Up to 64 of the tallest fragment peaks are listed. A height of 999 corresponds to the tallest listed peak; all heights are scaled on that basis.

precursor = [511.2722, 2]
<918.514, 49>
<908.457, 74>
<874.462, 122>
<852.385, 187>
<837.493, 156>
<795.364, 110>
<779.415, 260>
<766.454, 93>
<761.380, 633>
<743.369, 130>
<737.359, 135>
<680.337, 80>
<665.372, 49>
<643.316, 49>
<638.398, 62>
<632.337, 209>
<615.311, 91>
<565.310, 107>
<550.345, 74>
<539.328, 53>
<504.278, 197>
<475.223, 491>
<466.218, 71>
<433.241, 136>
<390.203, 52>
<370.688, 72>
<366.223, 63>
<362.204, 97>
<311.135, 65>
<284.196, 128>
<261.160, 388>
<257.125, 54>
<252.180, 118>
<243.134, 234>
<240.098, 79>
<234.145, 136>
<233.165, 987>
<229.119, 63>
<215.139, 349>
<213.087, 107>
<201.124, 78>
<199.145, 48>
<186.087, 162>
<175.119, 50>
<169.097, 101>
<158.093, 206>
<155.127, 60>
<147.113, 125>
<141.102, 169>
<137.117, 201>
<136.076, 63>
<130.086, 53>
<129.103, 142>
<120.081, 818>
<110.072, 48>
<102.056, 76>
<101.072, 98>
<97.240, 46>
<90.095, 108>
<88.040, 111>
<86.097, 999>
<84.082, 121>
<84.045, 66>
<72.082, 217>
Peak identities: [(147.113, "y1"), (234.145, "y2"), (362.204, "y3"), (433.241, "y4"), (504.278, "y5"), (632.337, "y6"), (761.380, "y7"), (874.462, "y8"), (261.160, "b2"), (390.203, "b3"), (129.103, "y1-H2O"), (130.086, "y1-NH3"), (615.311, "y6-NH3"), (743.369, "y7-H2O"), (643.316, "b6-NH3"), (233.165, "a2"), (215.139, "int. LE-CO"), (243.134, "int. LE"), (84.045, "imm(E-H2O)"), (84.082, "imm(K-NH3)"), (86.097, "imm(L/I)"), (101.072, "imm(Q)"), (102.056, "imm(E)"), (120.081, "imm(F)")]
Candidates:
  FLEQAAQSK | 99%
PTMs: none; Elemental formula: C45H72N12O15; Monoisotopic mass: 1020.5240 Da; Error: +5.7 ppm; Matched intensity: 59%; Bond coverage: 8 of 8; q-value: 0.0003; Taxon: Drosophila melanogaster; Stretches of unproven order: none

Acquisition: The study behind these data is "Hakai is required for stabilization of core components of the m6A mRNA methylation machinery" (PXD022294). The sample comes from Drosophila melanogaster. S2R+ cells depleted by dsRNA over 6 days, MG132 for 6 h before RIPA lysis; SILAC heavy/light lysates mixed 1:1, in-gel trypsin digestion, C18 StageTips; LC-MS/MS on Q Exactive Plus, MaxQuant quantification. For digestion, trypsin was used. Spectra were recorded on Q Exactive Plus using HCD fragmentation.